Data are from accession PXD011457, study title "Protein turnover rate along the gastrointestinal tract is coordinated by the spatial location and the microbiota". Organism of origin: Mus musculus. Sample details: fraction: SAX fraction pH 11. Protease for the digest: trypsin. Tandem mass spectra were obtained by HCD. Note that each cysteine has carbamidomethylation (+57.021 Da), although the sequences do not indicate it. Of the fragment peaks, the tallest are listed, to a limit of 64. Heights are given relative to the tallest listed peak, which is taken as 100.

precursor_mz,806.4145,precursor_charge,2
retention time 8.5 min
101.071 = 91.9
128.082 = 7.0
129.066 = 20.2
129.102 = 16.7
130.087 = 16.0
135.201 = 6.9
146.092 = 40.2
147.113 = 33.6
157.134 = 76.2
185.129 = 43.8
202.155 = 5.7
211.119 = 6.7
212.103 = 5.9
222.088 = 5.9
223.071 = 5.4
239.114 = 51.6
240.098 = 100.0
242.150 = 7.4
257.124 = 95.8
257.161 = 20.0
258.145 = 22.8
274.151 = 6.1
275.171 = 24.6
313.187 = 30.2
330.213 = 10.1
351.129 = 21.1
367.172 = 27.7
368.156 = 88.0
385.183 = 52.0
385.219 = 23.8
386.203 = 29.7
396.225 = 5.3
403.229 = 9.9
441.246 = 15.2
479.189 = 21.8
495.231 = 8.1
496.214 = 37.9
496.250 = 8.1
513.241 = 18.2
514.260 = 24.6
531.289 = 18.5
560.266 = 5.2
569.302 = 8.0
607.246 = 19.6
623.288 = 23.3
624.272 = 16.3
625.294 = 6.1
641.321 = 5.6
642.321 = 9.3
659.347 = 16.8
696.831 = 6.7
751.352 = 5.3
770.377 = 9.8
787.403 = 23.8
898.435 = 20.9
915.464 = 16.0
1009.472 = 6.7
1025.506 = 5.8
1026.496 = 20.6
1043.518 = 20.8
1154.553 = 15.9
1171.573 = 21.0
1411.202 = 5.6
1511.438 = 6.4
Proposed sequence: ALQQQQQQQQQQK, 0.99
Modifications: none | Error: +1.2 ppm | Cleavages seen: 11 of 12 | From protein: GRB10-interacting GYF protein 2 (Gigyf2, Q6Y7W8) | Location: 975-987 | Taxon: Mus musculus | Observed mass: 1610.814 Da
Peak annotations: 101.071 immonium Q | 129.102 y1-H2O+ | 130.087 y1-NH3+ | 147.113 y1+ | 157.134 a2+ | 185.129 b2+ | 257.161 y2-H2O+ | 258.145 y2-NH3+ | 275.171 y2+ | 313.187 b3+ | 385.183 internal QQQ | 385.219 y3-H2O+ | 386.203 y3-NH3+ | 403.229 y3+ | 441.246 b4+ | 513.241 internal QQQQ | 514.260 y4-NH3+ | 531.289 y4+ | 569.302 b5+ | 642.321 y5-NH3+ | 659.347 y5+ | 770.377 y6-NH3+ | 787.403 y6+ | 898.435 y7-NH3+ | 915.464 y7+ | 1026.496 y8-NH3+ | 1043.518 y8+ | 1154.553 y9-NH3+ | 1171.573 y9+